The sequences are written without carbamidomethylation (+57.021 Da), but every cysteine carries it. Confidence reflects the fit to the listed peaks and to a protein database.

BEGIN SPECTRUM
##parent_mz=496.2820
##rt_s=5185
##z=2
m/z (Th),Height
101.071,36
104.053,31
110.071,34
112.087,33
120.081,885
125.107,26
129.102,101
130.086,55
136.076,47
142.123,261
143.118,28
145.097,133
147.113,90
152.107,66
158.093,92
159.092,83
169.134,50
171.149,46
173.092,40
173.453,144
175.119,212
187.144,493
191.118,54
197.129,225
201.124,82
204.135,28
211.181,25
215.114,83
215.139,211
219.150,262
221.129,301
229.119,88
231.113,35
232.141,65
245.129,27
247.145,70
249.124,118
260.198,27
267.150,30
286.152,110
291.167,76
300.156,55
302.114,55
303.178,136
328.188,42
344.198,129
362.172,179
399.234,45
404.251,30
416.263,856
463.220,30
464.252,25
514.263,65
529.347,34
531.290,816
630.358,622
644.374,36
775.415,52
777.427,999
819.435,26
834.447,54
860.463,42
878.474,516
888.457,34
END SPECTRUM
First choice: ITFVDLAGR
Conf.: very strong, 99%
Modifications: none
Molecular formula: C45H74N12O13
Calculated monoisotopic mass: 990.5498 Da
Precursor error: -0.4 ppm
Backbone bonds with an ion: 8 of 8
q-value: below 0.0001
Organism: Fusobacterium nucleatum
Observed mass: 990.549 Da
Order taken from the database: none
Matched peaks: y7 at 777.427, immonium F at 120.081, y4 at 416.263, y5 at 531.290, y6 at 630.358, y8 at 878.474, a2 at 187.144, int(TF-CO) at 221.129, int(FV-CO) at 219.150, b2-H2O at 197.129, y1 at 175.119, b2 at 215.139, int(FVD) at 362.172, y3 at 303.178, b3-H2O at 344.198, int(TF) at 249.124, y3-NH3 at 286.152, y1-NH3 at 158.093, int(DL) at 229.119, y2-NH3 at 215.114, int(DL-CO) at 201.124, int(FV) at 247.145, y2 at 232.141, y5-NH3 at 514.263, int(DLA) at 300.156, y4-NH3 at 399.234, int(VDL) at 328.188, y8-H2O at 860.463, int(TF-H2O) at 231.113, immonium R-NH3 at 112.087, int(TFVD) at 463.220

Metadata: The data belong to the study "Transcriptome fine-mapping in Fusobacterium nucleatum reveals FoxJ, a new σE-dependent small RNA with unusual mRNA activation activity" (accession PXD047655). The sample comes from Fusobacterium nucleatum subsp. nucleatum ATCC 23726. Conditions of this sample: strain: ATCC 23726; material: cells; genome: NZ_CP028109.1. enzyme=trypsin. Run on Orbitrap Fusion, fragmented with HCD.